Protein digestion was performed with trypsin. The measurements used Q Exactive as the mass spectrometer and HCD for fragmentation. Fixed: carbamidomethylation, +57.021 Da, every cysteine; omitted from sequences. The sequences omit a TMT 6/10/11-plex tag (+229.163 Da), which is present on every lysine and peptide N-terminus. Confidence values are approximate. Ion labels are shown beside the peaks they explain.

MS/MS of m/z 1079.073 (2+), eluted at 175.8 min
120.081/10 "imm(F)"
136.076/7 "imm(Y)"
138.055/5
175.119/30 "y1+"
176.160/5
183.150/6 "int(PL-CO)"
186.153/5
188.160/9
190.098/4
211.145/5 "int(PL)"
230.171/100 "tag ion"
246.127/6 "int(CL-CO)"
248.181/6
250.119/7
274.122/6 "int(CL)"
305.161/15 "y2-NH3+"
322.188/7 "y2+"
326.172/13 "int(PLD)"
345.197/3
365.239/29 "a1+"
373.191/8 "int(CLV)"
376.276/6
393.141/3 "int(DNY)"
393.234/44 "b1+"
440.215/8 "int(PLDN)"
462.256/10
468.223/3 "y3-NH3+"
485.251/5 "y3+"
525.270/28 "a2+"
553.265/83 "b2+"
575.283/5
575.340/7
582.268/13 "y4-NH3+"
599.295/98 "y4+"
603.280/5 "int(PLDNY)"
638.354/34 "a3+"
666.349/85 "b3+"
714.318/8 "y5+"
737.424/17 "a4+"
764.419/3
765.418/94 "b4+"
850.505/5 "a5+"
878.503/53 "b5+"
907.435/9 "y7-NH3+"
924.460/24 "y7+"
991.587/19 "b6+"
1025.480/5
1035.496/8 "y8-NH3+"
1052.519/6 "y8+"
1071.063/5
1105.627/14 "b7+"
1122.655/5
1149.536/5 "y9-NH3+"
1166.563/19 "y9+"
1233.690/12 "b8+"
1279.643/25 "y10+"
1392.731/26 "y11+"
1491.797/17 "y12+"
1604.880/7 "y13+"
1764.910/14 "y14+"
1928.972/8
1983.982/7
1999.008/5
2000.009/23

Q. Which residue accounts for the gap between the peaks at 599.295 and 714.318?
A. Gap of 115.023 observed, consistent with residue mass 115.027 for aspartate (D).

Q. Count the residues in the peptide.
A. Residues: 15.

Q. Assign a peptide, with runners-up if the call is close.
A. YCLVILNQPLDNYFR
Posterior probability: 99%

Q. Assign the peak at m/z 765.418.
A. m/z 765.418 is due to b4+, that is, the first 4 residues (YCLV), charge 1+.

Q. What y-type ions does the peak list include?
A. y1, y2, y3, y4, y5, y7, y8, y9, y10, y11, y12, y13 and y14.